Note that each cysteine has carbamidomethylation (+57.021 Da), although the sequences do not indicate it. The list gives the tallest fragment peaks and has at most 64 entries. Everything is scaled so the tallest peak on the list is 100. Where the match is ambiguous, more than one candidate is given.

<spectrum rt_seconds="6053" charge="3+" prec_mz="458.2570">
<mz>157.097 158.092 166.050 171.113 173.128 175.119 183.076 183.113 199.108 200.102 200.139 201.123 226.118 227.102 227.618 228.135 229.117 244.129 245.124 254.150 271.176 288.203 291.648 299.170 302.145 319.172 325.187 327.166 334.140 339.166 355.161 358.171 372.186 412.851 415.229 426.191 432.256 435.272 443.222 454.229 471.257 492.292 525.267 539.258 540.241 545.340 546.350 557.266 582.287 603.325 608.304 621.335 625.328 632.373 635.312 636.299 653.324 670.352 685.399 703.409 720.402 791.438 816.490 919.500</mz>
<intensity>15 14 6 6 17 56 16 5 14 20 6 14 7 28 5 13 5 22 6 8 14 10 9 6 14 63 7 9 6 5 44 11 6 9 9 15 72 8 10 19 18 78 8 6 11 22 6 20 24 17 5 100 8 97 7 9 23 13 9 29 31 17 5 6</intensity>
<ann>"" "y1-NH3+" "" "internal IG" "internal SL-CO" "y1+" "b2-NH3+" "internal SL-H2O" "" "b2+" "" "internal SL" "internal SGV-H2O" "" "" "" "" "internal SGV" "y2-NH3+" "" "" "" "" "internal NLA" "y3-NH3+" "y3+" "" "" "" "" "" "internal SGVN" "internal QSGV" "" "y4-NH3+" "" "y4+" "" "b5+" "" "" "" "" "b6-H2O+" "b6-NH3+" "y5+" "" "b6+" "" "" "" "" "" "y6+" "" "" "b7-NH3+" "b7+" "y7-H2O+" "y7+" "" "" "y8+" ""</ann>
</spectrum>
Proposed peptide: AQSGVNLASLIGSR
Confidence: firm, 99%
Other contenders: none close
Molecular formula: C57H101N19O20
Calculated mass: 1371.7470 Da
Precursor error: +1.6 ppm
Protein's organism: Ruegeria pomeroyi
Observed mass: 1371.749 Da
Likely co-fragmented peptide: VGAPEQAVEGFLR (3+, m/z 458.24): b2+ 157.097, b3+ 228.135, y2+ 288.203, b4+ 325.187, y3+ 435.272, b5+ 454.229, y4+ 492.292, b6+ 582.287, y5+ 621.335, y6+ 720.402, y7+ 791.438, y8+ 919.500

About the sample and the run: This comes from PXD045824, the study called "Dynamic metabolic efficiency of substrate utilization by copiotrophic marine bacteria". The study's record names Alteromonas macleodii and Ruegeria pomeroyi DSS-3. The sample: strain: DSS-3; material: cells; medium: acetate. Enzyme used for proteolysis: trypsin. Note that the instrument was Orbitrap Fusion.